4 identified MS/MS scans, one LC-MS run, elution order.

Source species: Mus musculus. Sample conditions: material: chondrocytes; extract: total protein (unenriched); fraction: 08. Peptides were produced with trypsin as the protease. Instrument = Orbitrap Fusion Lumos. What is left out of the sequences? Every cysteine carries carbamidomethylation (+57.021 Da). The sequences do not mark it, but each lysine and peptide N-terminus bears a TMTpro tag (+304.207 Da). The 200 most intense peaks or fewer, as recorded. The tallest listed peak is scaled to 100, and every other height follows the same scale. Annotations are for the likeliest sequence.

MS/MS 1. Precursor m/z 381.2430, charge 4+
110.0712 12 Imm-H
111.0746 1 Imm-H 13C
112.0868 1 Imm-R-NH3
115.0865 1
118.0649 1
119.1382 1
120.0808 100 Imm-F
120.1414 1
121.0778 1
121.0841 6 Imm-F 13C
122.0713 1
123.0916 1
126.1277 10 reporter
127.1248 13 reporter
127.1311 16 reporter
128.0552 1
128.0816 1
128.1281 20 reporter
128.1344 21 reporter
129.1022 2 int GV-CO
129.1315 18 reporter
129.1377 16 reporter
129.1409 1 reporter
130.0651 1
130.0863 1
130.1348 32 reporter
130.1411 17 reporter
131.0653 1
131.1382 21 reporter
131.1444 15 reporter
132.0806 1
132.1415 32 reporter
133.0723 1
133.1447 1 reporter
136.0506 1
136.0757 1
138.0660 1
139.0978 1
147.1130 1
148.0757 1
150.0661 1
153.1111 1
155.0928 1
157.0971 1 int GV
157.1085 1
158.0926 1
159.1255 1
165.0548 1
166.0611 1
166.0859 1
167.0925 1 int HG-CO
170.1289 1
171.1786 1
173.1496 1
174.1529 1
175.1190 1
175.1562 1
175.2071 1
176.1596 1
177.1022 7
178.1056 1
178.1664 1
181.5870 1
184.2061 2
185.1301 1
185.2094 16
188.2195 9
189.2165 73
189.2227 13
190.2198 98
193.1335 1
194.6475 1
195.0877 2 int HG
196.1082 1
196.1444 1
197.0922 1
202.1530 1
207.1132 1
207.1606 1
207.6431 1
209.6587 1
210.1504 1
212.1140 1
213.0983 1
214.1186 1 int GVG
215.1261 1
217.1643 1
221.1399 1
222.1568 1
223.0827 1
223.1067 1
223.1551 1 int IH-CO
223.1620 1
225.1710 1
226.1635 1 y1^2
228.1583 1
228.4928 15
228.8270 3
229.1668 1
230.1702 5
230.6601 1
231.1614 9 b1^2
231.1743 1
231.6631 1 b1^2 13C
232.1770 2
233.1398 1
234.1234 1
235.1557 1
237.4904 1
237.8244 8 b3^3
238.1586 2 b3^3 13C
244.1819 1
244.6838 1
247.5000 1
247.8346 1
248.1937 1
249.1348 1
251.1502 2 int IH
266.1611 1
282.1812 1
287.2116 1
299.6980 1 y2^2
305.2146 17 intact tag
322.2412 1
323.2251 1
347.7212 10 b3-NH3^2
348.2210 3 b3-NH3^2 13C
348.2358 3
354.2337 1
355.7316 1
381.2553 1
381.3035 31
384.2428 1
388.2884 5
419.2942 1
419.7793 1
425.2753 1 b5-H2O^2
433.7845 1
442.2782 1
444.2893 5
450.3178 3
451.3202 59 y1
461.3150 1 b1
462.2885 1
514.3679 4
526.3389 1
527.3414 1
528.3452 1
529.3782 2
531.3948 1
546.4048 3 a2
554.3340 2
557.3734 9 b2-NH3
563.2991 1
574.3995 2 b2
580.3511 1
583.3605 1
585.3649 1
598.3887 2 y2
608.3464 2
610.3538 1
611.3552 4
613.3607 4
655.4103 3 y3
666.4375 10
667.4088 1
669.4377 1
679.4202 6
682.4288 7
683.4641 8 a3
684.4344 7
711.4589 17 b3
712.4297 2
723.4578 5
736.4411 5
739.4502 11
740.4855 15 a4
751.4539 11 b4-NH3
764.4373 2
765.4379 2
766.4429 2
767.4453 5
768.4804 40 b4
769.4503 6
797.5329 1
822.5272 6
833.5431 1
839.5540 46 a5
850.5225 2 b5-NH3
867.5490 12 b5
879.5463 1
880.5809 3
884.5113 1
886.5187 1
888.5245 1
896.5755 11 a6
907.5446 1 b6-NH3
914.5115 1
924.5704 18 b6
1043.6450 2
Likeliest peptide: RIHGVGFK
Estimated confidence: high, 99%

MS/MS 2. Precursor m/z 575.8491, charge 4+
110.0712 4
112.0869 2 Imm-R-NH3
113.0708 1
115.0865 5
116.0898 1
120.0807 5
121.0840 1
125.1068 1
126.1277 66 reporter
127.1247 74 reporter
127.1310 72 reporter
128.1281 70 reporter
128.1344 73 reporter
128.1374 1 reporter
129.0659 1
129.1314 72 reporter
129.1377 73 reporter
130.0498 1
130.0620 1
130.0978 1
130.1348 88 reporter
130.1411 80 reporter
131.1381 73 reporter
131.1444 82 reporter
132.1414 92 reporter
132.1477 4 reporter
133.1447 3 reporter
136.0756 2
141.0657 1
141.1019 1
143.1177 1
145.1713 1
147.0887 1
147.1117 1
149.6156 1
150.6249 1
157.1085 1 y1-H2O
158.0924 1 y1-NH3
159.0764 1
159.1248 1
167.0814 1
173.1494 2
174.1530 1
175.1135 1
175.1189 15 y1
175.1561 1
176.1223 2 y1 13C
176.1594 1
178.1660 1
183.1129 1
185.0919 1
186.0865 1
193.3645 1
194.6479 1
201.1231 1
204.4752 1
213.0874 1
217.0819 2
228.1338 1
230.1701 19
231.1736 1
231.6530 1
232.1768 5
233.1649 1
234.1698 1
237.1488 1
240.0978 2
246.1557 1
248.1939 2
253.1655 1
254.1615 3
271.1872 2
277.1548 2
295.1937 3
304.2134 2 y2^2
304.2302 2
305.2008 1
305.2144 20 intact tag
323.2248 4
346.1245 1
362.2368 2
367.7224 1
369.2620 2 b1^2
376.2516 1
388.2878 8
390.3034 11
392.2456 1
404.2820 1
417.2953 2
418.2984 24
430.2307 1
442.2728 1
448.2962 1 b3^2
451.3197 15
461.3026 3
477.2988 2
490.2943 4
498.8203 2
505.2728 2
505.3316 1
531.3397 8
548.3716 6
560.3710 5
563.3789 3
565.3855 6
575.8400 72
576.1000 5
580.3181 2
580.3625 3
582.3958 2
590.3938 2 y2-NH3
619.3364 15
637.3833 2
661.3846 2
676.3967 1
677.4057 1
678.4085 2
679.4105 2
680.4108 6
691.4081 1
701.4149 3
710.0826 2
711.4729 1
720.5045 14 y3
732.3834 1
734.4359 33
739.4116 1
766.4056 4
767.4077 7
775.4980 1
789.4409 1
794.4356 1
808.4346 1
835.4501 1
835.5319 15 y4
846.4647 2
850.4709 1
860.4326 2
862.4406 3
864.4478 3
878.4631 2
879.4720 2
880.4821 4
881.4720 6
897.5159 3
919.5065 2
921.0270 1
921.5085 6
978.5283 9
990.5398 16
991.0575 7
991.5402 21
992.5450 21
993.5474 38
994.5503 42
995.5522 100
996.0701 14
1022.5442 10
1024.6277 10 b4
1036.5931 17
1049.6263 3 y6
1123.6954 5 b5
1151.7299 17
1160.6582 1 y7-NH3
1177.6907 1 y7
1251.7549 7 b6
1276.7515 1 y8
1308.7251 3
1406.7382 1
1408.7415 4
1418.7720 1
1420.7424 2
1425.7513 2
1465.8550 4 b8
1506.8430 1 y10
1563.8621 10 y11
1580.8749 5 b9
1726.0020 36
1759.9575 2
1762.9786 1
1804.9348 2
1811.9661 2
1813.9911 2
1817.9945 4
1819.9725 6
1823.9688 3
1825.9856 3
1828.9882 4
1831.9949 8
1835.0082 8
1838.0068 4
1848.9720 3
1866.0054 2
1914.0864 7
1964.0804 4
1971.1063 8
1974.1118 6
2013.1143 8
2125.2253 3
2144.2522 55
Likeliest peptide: KGTEVQVDDIKR
Estimated confidence: fairly high, 90%

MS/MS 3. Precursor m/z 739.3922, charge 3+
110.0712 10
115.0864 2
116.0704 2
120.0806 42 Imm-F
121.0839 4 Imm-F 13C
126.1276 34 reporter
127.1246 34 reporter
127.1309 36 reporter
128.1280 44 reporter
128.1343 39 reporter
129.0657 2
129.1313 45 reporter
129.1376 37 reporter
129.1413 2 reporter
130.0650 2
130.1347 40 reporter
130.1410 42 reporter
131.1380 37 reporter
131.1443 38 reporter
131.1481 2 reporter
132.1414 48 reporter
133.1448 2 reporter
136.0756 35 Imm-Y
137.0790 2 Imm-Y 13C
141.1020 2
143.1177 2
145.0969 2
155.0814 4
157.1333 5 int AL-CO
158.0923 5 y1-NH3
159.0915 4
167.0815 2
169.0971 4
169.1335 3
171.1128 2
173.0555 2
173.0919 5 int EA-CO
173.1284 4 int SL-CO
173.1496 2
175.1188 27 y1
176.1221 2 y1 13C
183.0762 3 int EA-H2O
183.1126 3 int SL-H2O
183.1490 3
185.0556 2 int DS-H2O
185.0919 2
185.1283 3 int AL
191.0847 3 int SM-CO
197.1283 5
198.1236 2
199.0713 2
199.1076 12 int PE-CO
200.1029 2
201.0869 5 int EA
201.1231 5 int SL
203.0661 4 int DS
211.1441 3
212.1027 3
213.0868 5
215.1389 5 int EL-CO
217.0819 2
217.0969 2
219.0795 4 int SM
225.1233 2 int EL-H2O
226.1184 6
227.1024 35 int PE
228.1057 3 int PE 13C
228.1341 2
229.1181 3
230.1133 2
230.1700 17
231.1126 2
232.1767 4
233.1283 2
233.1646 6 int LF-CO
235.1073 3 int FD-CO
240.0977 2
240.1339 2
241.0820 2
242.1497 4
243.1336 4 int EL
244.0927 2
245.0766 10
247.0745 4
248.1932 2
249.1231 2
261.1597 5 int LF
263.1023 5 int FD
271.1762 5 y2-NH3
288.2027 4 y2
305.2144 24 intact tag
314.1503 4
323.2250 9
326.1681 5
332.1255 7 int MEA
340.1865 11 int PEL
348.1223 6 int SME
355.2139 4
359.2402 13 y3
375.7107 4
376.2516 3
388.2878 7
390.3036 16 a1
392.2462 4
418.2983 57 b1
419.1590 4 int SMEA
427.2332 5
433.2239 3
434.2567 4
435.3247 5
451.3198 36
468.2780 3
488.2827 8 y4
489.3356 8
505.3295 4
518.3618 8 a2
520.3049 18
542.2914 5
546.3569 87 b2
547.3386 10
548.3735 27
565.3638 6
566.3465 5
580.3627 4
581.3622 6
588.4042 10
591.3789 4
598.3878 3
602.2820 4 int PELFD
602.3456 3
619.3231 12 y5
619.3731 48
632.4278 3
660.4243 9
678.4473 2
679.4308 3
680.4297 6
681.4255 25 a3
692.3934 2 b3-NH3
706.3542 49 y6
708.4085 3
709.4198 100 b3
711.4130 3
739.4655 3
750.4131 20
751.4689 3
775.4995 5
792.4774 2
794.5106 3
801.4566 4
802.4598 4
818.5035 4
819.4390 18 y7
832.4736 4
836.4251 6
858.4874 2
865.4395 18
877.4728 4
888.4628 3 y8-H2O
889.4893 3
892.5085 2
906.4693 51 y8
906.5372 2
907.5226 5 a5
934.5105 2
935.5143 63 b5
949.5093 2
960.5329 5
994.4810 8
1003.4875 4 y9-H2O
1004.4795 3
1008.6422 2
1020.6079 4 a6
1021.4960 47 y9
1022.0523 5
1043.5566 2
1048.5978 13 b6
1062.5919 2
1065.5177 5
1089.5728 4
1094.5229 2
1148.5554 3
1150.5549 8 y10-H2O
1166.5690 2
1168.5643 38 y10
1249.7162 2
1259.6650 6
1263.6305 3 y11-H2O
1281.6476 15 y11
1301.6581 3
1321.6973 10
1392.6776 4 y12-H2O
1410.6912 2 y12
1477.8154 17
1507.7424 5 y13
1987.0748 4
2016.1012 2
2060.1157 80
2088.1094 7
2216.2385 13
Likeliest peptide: LQYPELFDSLSMEALR
Estimated confidence: high, 99%

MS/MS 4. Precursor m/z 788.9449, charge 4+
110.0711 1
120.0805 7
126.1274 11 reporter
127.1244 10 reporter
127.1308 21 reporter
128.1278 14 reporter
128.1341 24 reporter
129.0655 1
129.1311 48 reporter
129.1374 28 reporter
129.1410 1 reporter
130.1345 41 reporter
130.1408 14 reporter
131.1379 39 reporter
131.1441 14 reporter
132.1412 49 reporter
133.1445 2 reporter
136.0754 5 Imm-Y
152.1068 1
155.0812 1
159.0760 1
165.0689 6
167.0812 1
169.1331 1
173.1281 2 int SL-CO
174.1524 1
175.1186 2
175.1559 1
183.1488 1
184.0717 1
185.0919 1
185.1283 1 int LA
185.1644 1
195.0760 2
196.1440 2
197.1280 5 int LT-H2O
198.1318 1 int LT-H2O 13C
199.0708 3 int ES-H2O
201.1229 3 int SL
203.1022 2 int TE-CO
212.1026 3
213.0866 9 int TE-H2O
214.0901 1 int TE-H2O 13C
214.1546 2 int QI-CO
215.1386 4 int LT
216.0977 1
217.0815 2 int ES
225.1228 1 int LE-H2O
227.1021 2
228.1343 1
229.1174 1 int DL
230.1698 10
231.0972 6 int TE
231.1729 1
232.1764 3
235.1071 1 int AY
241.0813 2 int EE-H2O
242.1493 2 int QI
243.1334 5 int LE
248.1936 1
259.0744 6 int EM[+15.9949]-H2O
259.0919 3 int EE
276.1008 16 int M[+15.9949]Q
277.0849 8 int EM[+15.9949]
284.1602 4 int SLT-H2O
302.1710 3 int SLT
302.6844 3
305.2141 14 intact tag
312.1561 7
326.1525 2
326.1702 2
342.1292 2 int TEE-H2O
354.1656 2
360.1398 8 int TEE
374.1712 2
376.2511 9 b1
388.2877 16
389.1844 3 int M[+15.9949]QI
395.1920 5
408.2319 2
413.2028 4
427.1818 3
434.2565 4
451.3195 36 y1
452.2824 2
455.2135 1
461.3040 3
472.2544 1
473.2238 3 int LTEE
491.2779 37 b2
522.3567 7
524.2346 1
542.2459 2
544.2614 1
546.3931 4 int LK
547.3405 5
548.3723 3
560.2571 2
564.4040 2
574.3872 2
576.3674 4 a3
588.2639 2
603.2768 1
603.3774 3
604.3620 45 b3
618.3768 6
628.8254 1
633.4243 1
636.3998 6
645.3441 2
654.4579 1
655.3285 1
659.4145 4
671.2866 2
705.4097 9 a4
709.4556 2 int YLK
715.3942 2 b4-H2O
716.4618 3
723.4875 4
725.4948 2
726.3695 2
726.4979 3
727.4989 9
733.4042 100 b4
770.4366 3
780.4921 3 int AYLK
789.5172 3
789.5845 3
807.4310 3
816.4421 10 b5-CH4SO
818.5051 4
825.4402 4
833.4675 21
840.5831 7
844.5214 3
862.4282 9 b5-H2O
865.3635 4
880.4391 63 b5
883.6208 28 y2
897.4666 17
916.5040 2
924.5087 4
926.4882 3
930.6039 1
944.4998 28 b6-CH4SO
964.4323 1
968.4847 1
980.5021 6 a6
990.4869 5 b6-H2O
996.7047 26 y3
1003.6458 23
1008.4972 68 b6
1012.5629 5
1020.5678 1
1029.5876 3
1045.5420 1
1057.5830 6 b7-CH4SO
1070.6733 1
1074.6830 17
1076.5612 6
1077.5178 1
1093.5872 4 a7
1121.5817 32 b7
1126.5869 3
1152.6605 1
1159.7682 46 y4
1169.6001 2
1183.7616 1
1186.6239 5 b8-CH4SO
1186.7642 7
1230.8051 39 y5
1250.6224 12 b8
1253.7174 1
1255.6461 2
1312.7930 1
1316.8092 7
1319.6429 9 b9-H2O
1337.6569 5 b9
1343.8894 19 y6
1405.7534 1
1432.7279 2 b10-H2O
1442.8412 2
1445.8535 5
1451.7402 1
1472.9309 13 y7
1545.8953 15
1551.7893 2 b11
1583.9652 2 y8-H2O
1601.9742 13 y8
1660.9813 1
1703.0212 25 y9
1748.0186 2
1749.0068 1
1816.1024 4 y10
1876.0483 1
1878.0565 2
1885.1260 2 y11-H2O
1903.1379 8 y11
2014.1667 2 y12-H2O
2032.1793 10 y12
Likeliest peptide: ADLEM[+15.9949]QIESLTEELAYLKK
Estimated confidence: high, 99%